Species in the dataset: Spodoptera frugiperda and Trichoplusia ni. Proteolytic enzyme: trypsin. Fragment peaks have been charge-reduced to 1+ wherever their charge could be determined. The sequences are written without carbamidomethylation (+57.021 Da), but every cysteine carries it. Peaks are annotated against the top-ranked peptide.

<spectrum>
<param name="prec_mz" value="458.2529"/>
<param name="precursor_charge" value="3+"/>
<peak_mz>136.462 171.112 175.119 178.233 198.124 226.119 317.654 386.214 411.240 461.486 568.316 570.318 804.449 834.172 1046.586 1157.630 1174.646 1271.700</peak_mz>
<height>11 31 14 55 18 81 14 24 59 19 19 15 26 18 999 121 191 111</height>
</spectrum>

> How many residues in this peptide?
Peptide length = 12 residues.

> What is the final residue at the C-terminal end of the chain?
R, that is, arginine.

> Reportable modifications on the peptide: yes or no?
No reportable modification.

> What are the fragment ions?
171.11 -> a2, 175.12 -> y1, 198.12 -> int. PQ-CO, 226.12 -> int. PQ, 411.24 -> y7^2+, 568.32 -> y5, 804.45 -> y7-NH3, 1046.59 -> y9, 1174.65 -> y10, 1271.70 -> y11

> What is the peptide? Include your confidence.
TPQPQPRPPQAR
Confidence in the match: 99%
Alternatives: none

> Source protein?
SFRICE_001315 (SFRICE_001315, A0A2H1W3F7, Spodoptera frugiperda), residues 452 to 463; number of other genes with the same peptide: 2.